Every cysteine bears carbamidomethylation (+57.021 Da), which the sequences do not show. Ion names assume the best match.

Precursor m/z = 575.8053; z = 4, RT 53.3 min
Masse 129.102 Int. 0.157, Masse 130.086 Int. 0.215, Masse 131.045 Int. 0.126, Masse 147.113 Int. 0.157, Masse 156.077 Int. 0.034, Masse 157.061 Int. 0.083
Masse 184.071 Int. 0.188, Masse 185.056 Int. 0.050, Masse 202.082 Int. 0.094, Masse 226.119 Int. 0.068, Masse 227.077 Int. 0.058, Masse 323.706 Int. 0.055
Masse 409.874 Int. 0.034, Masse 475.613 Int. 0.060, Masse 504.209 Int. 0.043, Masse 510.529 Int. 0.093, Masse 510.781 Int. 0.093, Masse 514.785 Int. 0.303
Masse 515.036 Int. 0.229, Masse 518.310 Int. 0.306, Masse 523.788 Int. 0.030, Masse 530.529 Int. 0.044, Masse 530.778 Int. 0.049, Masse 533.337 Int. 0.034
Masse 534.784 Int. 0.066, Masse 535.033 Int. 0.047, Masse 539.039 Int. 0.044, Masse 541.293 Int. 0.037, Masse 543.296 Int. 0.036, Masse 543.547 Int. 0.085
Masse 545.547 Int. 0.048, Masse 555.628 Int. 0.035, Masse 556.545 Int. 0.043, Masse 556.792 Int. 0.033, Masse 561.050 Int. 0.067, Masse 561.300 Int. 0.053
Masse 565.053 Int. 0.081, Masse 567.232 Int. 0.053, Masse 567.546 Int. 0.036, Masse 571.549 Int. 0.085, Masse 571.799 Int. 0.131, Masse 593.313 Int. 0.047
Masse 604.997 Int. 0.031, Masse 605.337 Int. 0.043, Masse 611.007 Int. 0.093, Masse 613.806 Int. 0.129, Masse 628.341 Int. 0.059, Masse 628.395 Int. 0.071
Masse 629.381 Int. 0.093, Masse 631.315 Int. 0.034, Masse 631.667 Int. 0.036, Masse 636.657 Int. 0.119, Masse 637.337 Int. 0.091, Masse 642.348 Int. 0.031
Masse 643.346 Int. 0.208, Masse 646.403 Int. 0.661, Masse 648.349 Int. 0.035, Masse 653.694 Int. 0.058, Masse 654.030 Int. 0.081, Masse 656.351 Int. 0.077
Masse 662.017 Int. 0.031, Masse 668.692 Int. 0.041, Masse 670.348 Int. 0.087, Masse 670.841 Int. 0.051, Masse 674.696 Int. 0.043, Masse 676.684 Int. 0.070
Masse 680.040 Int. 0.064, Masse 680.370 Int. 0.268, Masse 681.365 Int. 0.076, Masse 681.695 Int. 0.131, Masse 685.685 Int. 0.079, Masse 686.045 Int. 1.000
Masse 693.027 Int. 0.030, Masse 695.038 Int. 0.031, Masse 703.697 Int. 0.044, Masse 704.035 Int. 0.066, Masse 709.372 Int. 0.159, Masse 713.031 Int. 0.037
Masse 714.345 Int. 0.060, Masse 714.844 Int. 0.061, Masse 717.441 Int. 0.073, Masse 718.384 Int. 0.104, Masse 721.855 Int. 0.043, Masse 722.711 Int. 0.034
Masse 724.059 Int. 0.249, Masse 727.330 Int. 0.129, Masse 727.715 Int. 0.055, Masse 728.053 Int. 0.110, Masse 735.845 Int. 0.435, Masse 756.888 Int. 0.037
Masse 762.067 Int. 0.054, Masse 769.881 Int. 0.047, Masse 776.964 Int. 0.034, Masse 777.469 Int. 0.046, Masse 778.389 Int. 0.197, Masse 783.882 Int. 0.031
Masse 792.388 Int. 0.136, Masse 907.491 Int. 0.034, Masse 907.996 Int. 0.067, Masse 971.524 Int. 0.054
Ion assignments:
mz,ion
147.113,y1 +K
646.403,y5
323.706,y5^2+
717.441,y6 +A
776.964,y13^2+
518.310,y13^3+
611.007,y15^3+ +YD
653.694,y16^3+ +Q
686.045,y17^3+ +P
514.785,y17^4+
724.059,y18^3+ +N
543.296,y18^4+
131.045,b1 +[Carbamyl]-S
735.845,b12^2+
792.388,b13^2+ +L
636.657,b16^3+ +APR
685.685,b17^3+ +F
129.102,y1-H2O
130.086,y1-NH3
629.381,y5-NH3
907.491,y15-NH3^2+
971.524,y16-NH3^2+
227.077,b2-H2O
727.330,b12-NH3^2+
783.882,b13-NH3^2+
571.549,parent-NH3^4+
226.119,internal-PQ
504.209,internal-PQYD
515.036,y17^4+ 13C
543.547,y18^4+ 13C
571.799,parent-NH3^4+ 13C
654.030,y16^3+ 13C
777.469,y13^2+ 13C
907.996,y15-NH3^2+ 13C
Possible sequences:
- [Carbamyl]-SNPQYDRPRQANLAPRFVK 40%
Observed mass: 2299.192 Da

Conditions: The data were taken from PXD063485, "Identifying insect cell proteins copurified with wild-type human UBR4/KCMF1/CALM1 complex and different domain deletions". Species of origin: Trichoplusia ni. The sample: strain: High Five cells; material: purified recombinant human UBR4/KCMF1/CALM1 complex with copurified insect proteins; extract: HisTrap affinity and size-exclusion purification. The digesting enzyme was trypsin. Measured on Orbitrap Exploris 480 (HCD).